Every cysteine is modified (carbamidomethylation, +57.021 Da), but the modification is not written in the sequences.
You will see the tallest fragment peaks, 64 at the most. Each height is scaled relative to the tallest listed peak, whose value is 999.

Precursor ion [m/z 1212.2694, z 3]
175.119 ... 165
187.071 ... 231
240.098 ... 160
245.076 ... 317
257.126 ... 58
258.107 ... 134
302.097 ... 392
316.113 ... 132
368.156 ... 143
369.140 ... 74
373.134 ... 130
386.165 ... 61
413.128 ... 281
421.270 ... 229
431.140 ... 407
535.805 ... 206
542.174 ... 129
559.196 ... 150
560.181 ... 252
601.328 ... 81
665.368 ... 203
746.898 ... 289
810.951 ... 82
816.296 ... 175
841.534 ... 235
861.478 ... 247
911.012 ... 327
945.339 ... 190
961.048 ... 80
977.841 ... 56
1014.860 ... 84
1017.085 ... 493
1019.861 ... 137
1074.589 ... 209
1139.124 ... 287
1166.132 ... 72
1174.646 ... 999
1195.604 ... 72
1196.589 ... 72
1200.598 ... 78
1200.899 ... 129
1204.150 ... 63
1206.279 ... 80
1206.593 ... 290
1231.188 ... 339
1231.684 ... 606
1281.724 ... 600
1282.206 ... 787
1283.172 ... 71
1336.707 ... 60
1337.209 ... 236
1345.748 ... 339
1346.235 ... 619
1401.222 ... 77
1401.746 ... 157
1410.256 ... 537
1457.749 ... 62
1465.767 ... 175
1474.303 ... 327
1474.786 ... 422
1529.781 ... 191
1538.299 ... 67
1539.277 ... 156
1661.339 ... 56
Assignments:
175.119  y1 +R
841.534  y7
421.270  y7++
535.805  y10++ +GGD
601.328  y11++ +M
665.368  y12++ +K
746.898  y13++ +Y
810.951  y14++ +K
861.478  y15++ +T
911.012  y16++ +V
1017.085  y18++ +LV
1074.589  y19++ +D
1139.124  y20++ +E
1174.646  y21++ +A
1231.188  y22++ +I
1281.724  y23++ +T
1345.748  y24++ +Q
1410.256  y25++ +E
1474.303  y26++ +Q
1538.299  y27++ +Q
187.071  b2 +[Acetyl]-SG
316.113  b3 +E
431.140  b4 +D
560.181  b5 +E
816.296  b7 +QQ
945.339  b8 +E
1474.786  y13-H2O
1166.132  y21-NH3++
1336.707  y24-H2O++
1337.209  y24-NH3++
1401.746  y25-NH3++
1465.767  y26-NH3++
1529.781  y27-NH3++
413.128  b4-H2O
542.174  b5-H2O
1206.279  precursor-H2O+++
1206.593  precursor-NH3+++
240.098  int(EQ-H2O)
245.076  int(ED)
257.126  int(QQ)
258.107  int(EQ)
302.097  int(GED)
368.156  int(EQQ-H2O)
373.134  int(DEQ)
386.165  int(EQQ)
1231.684  y22++ M+1
Peptide: [Acetyl]-SGEDEQQEQTIAEDLVVTKYKMGGDIANRVLR (99%)
PTMs: acetylation on the N-terminus | Chemical formula: C153H252N44O56S | Calculated monoisotopic mass: 3633.7945 Da | Mass error: -2.2 ppm | Explained intensity: 81% | Organism: Homo sapiens | Order taken from the database: S1-G2, L15-V16, G23-D25, I26-L31

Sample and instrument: Source species: Homo sapiens. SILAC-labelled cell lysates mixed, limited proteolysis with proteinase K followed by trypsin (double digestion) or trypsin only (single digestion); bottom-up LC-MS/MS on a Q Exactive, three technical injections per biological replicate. Enzyme used for proteolysis: trypsin. Dissociation method: HCD.